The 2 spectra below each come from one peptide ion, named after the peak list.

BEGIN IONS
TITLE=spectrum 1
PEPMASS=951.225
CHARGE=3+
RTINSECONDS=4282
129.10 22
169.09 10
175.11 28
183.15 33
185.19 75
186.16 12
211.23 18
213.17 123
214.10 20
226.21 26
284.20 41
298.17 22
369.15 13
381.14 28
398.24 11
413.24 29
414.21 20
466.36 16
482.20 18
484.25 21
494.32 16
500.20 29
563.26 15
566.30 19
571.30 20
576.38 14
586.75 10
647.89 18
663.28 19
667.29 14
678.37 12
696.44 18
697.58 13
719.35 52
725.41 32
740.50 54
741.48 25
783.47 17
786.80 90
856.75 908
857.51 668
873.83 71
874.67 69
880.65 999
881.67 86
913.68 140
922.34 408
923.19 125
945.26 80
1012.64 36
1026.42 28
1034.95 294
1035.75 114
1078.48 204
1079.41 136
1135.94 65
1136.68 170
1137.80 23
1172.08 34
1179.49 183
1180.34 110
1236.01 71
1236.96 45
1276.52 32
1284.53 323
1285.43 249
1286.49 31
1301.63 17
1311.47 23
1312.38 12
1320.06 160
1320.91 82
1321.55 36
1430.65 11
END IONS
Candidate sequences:
1. IVAPISDSPKPPPQRVTLTLPVLNAAR at M+1 (0.90)
Ions assigned: y1 (175.11), a2 (185.19), b2 (213.17), b3 (284.20), b4 (381.14), y4-18 (413.24), y20(3+) (719.35), y7 (740.50), y7 13C (741.48), y22(3+) (786.80), y24(3+) (856.75), y16(2+) (873.83), b9 or y25(3+) (880.65), y17(2+) (922.34), p-18(3+) (945.26), y19(2+) (1034.95), y20(2+) (1078.48), y21(2+) (1135.94), y22(2+) (1179.49), y23(2+) (1236.01), y24(2+) (1284.53), y25(2+) (1320.06)

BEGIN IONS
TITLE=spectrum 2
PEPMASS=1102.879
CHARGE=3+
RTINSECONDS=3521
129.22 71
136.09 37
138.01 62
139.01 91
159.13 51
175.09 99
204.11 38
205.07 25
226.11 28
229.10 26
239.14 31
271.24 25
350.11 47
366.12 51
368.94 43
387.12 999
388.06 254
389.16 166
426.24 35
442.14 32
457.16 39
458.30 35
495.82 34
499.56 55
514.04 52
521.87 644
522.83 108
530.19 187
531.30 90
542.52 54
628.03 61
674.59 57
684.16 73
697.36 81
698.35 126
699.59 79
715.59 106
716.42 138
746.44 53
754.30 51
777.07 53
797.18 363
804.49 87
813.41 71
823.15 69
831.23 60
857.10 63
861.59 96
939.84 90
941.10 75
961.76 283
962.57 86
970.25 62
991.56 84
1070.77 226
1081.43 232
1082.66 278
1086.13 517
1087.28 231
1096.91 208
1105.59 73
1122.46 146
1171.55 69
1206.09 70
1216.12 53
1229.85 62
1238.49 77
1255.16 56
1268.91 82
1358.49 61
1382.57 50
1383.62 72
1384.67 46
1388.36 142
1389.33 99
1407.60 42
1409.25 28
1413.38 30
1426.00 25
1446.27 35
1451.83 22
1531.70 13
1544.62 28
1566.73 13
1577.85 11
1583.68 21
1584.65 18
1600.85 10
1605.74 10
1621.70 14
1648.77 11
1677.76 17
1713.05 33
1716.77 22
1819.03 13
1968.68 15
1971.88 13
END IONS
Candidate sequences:
1. SGRNDGLLALSSPDAEEPQLPDGTGREGPAAAR at M+2 (0.90)
Ions assigned: y3(2+) (159.13), y1 (175.09), y2-17 (229.10), a4 (387.12), y11(2+) (521.87), b5 (530.19), y13(2+) (628.03), y16(2+) (797.18), b8 (813.41), b17(2+) (857.10), y17(2+) (861.59), y19(2+) (961.76), b12 (1171.55), b14 (1383.62), b14 13C (1384.67), y28(2+) (1388.36), b16 (1583.68), b16 13C (1584.65)

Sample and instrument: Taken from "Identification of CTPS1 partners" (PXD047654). Material from Homo sapiens was analysed. The sample: strain: HEK293T; material: cells; extract: GFP-Trap immunoprecipitate, on-bead tryptic digest. Enzymatic digestion was performed using trypsin. Acquisition details: instrument Orbitrap Fusion, fragmentation HCD. MS2 resolution: low (0.5 m/z tolerance).